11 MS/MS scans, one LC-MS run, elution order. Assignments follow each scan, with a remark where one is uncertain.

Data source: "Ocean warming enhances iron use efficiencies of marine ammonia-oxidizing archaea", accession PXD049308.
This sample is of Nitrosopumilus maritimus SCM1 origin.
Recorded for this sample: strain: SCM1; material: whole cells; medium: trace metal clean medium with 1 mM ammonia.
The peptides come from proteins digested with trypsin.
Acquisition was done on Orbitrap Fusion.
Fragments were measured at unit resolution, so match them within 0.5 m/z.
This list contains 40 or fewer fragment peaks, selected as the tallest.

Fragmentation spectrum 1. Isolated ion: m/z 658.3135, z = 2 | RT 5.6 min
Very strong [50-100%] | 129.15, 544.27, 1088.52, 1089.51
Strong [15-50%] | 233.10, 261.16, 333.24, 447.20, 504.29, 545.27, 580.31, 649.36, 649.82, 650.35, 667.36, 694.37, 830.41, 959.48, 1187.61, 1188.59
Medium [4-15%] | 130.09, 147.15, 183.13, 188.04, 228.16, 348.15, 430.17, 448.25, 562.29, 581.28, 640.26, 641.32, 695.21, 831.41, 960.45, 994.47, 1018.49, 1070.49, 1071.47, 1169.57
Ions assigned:
147.15	y1
333.24	y3
447.20	y4
504.29	y5
667.36	y6
830.41	y7
959.48	y8
1088.52	y9
1187.61	y10
228.16	b2
1169.57	b10
129.15	y1-H2O
430.17	y4-NH3
1070.49	y9-H2O
831.41	y7 M+1
960.45	y8 M+1
1089.51	y9 M+1
1188.59	y10 M+1
Candidate sequences:
- KVEEYYGNGEK: 99%
PTMs: none
Explained intensity: 55%
From protein: Glucose-1-phosphate thymidyltransferase (Nmar_0124, A9A1Q3)
Organism: Nitrosopumilus maritimus

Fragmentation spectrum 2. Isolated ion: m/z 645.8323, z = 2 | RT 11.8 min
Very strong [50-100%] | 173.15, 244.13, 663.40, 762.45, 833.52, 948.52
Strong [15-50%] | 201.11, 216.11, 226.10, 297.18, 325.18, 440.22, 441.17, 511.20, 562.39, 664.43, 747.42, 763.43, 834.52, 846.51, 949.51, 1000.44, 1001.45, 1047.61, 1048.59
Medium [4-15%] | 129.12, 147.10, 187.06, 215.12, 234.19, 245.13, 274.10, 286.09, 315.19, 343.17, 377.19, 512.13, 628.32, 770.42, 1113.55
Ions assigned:
147.10	y1
562.39	y5
663.40	y6
762.45	y7
833.52	y8
948.52	y9
1047.61	y10
244.13	b2
343.17	b3
628.32	b6
129.12	y1-H2O
226.10	b2-H2O
325.18	b3-H2O
440.22	b4-H2O
511.20	b5-H2O
216.11	a2
315.19	a3
664.43	y6 M+1
763.43	y7 M+1
834.52	y8 M+1
949.51	y9 M+1
1048.59	y10 M+1
Candidate sequences:
- ENVDAVTTNSIK: 98%
PTMs: none
Explained intensity: 69%
From protein: Phosphomevalonate dehydratase large subunit (Nmar_0053, A9A544)
Organism: Nitrosopumilus maritimus

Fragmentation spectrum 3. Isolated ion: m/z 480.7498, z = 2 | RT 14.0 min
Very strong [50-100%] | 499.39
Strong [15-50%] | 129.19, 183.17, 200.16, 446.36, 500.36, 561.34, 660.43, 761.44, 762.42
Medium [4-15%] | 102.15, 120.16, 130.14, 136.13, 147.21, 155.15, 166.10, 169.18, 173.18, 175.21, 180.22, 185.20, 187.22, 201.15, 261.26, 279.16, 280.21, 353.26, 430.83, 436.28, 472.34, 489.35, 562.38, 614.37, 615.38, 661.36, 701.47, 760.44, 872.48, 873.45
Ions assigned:
175.21	y1
499.39	y4
614.37	y5
761.44	y6
200.16	b2
872.48	y7-NH3
436.28	y7-H2O++
183.17	b2-NH3
120.16	immonium F
500.36	y4 M+1
615.38	y5 M+1
762.42	y6 M+1
873.45	y7-NH3 M+1
Candidate sequences:
- AQFDPNLR: 99%
PTMs: none
Explained intensity: 52%
From protein: Creatininase (Nmar_0222, A9A2Z0)
Organism: Nitrosopumilus maritimus

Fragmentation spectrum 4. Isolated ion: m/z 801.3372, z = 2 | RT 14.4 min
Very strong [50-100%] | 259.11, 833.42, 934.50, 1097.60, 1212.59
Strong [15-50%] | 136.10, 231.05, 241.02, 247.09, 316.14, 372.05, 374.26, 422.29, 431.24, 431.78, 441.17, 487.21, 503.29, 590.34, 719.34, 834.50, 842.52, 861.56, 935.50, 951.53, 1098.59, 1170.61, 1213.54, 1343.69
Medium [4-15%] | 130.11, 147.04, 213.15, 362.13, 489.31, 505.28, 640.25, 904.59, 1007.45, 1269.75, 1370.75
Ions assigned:
147.04	y1
374.26	y3
503.29	y4
590.34	y5
719.34	y6
833.42	y7
934.50	y8
1097.60	y9
1212.59	y10
1343.69	y11
259.11	b2
505.28	b4
130.11	y1-NH3
241.02	b2-H2O
372.05	b3-H2O
487.21	b4-H2O
231.05	a2
362.13	a3
640.25	a5
136.10	immonium Y
834.50	y7 M+1
935.50	y8 M+1
1098.59	y9 M+1
1213.54	y10 M+1
Candidate sequences:
- EEMDYTNESENLK: 99%
PTMs: none
Explained intensity: 69%
From protein: ABC-1 domain protein (Nmar_1709, A9A2S8)
Organism: Nitrosopumilus maritimus

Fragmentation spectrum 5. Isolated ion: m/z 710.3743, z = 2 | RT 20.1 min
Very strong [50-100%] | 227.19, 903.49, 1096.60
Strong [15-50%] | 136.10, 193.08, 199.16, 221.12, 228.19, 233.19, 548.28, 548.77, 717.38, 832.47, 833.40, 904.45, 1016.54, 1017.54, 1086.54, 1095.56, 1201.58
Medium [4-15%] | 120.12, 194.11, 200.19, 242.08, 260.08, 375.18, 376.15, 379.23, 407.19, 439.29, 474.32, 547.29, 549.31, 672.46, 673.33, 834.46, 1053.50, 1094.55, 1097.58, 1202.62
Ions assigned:
547.29	y5
1094.55	y10
227.19	b2
199.16	a2
136.10	immonium Y
Candidate sequences:
- ILVPYDATPSSEK: 90%
PTMs: none
Explained intensity: 14%
From protein: UspA domain protein (Nmar_1334, A9A2J1)
Organism: Nitrosopumilus maritimus

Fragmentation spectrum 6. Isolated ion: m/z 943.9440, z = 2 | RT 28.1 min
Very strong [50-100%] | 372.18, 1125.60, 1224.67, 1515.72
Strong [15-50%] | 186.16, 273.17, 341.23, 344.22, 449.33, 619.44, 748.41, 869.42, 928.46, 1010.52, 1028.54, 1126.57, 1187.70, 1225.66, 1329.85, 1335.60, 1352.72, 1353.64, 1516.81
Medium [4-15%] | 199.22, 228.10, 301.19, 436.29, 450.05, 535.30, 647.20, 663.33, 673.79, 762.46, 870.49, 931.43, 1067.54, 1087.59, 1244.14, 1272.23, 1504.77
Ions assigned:
449.33	y4
619.44	y6
748.41	y7
1010.52	y9
1125.60	y10
1224.67	y11
1352.72	y12
1515.72	y13
273.17	b3
372.18	b4
535.30	b5
663.33	b6
762.46	b7
1335.60	y12-NH3
344.22	a4 or y3-H2O
1126.57	y10 M+1
1225.66	y11 M+1
1353.64	y12 M+1
1516.81	y13 M+1
Candidate sequences:
- ASNVYQVDFDEGLSSQK: 99%
PTMs: none
Explained intensity: 69%
From protein: Glucose sorbosone dehydrogenase (Nmar_1561, A9A5X9)
Organism: Nitrosopumilus maritimus

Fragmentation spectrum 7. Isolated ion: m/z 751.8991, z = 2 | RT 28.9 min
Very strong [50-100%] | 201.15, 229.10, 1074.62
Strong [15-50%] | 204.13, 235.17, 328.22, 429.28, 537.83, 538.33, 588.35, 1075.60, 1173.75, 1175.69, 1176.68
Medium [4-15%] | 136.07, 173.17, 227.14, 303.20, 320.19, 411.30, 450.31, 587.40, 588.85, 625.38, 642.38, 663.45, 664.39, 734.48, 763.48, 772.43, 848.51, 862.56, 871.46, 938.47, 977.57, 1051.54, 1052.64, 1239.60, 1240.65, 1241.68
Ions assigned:
204.13	y2
303.20	y3
450.31	y4
663.45	y6
734.48	y7
848.51	y8
977.57	y9
1074.62	y10
537.83	y10++
1175.69	y11
588.35	y11++
229.10	b2
328.22	b3
429.28	b4
411.30	b4-H2O
201.15	a2
1075.60	y10 M+1
1176.68	y11 M+1
Candidate sequences:
- DLVTPENANVFVGK: 99%
PTMs: none
Explained intensity: 71%
From protein: NADH-quinone oxidoreductase, B subunit (Nmar_0277, A9A345)
Organism: Nitrosopumilus maritimus

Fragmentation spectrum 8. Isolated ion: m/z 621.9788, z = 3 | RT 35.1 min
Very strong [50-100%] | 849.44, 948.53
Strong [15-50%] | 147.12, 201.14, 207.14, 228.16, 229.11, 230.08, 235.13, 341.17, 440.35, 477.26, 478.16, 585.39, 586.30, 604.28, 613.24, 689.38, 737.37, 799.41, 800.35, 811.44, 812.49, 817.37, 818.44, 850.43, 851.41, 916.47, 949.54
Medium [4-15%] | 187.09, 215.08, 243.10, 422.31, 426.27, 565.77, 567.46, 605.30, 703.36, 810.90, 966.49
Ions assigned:
147.12	y1
849.44	y7
948.53	y8
229.11	b2
477.26	b4
817.37	b7
916.47	b8
228.16	y2-H2O
585.39	y5-NH3
799.41	b7-H2O
800.35	b7-NH3
201.14	a2
689.38	y6 or b6
850.43	y7 M+1
949.54	y8 M+1
Candidate sequences:
- LDFTPDQVVC[Carbamidomethyl]SENLVK: 90%
PTMs: carbamidomethylation on C10
Explained intensity: 53%
From protein: Uncharacterized protein (Nmar_0999, A9A3G3)
Organism: Nitrosopumilus maritimus

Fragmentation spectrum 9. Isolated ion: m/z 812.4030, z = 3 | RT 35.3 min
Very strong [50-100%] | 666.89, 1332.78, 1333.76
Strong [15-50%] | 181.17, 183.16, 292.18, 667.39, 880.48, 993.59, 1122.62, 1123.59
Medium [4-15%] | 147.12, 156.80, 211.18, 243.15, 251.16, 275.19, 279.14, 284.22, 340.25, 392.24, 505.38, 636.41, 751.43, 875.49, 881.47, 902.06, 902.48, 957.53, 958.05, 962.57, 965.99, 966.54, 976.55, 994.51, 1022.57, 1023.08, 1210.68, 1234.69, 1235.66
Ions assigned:
147.12	y1
275.19	y2
1234.69	y11
902.06	y16++
965.99	y17++
1022.57	y18++
279.14	b2
392.24	b3
505.38	b4
251.16	a2
Candidate sequences:
- DYLIQGVQFHPESIMTEDGKK: 90%
PTMs: none
Explained intensity: 13%
From protein: anthranilate synthase (Nmar_0912, A9A297)
Organism: Nitrosopumilus maritimus

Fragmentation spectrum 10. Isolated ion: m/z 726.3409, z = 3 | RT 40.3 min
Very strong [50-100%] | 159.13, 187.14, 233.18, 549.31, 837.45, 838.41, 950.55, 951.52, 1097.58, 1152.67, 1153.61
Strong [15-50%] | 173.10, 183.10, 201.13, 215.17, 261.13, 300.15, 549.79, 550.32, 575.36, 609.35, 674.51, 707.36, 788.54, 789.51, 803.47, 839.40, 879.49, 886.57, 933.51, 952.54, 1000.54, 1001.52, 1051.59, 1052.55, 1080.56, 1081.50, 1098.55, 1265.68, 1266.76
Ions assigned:
609.35	y5
837.45	y7
1000.54	y8
1097.58	y9
549.31	y9++
838.41	b7
951.52	b8
1080.56	b9
950.55	b16++
707.36	y6-NH3
933.51	b8-H2O
183.10	a2
839.40	b7 M+1
952.54	b8 M+1
1001.52	y8 M+1
1081.50	b9 M+1
1098.55	y9 M+1
Candidate sequences:
- LPYGYDELEPYIDTETMK: 90%
PTMs: none
Explained intensity: 46%
From protein: Superoxide dismutase (Nmar_0729, A9A4D6)
Organism: Nitrosopumilus maritimus

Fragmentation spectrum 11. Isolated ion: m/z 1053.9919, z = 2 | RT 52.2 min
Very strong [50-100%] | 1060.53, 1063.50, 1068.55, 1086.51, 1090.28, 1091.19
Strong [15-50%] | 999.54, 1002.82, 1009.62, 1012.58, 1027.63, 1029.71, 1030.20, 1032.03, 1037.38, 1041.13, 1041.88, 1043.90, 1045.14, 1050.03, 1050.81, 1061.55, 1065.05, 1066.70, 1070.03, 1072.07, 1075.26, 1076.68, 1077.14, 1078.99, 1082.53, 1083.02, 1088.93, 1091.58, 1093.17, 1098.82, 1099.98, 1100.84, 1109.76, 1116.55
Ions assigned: none made
Candidate sequences:
- ADEIWLMSDVDGLMTADPK: 60%